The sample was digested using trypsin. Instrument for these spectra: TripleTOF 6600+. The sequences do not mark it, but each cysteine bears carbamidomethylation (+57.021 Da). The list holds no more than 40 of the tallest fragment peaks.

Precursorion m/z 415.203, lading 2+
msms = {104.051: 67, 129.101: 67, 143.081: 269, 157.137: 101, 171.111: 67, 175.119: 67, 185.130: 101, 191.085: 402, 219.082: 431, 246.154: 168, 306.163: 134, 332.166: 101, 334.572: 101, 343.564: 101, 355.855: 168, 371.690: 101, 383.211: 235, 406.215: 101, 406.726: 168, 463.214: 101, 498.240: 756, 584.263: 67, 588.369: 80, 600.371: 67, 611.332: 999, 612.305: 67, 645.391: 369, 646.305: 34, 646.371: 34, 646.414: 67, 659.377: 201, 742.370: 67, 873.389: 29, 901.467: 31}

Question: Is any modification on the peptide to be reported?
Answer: No modifications to list.

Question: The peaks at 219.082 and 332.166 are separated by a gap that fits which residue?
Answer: Here the gap is 113.084, a match for leucine or isoleucine (L/I) with its residue mass of 113.084.

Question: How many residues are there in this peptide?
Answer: Length: 7 residues.

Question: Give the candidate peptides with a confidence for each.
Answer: SMIDHAR - 0.99

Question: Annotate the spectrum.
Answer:
y1	175.119
y2	246.154
y3	383.211
y4	498.240
y5	611.332
y5++	306.163
y6	742.370
y6++	371.690
b2	219.082
b3	332.166
a2	191.085
immonium M	104.051